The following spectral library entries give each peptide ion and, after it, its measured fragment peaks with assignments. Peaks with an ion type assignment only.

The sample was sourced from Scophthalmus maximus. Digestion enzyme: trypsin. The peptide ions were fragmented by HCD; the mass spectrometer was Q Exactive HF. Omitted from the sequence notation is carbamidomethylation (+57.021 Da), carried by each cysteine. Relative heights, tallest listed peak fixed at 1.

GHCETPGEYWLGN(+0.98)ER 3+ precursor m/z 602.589
[110.071,0.179] Imm-H
[136.076,0.757] Imm-Y
[159.092,0.993] Imm-W
[175.119,0.197] y1
[284.124,0.130] int. PGE
[304.162,0.953] y2
[322.153,0.079] int. YW-CO
[350.148,0.087] int. YW
[419.187,0.100] y3
[434.667,0.108] b8^2
[476.210,1.000] y4
[567.194,0.118] b5-H2O
[585.207,0.342] b5
[589.294,0.684] y5
[739.284,0.081] b7
[775.372,0.349] y6
[850.315,0.081] b8-H2O
[868.324,0.400] b8
[938.444,0.096] y7
[1013.383,0.088] b9-H2O
[1031.388,0.505] b9
[1217.466,0.115] b10
Reliability: high

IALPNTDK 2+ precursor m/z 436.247
[129.102,0.038] y1-H2O
[147.112,0.036] y1
[157.134,0.334] a2
[185.128,0.659] b2
[212.103,0.037] int. PN
[287.644,0.069] y5^2
[298.212,0.034] b3
[313.150,0.031] int. PNT
[344.188,0.085] y6^2
[363.185,0.072] y3
[428.179,0.086] int. PNTD
[477.230,0.064] y4
[556.270,0.059] y5-H2O
[574.283,1.000] y5
[669.362,0.042] y6-H2O
[687.367,0.477] y6
[758.405,0.481] y7
Reliability: high

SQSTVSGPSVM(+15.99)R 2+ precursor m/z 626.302
[175.119,0.115] y1
[199.071,0.120] b2-NH3
[216.098,0.730] b2
[303.130,0.099] b3
[386.166,0.228] b4-H2O
[598.333,0.153] y6-CH4SO
[605.306,0.198] y5
[617.302,0.149] p-H2O^2
[662.328,0.428] y6
[685.363,0.509] y7-CH4SO
[749.361,1.000] y7
[784.432,0.142] y8-CH4SO
[848.432,0.293] y8
[885.478,0.140] y9-CH4SO
[949.479,0.242] y9
[972.512,0.328] y10-CH4SO
[1036.507,0.546] y10
Reliability: fairly high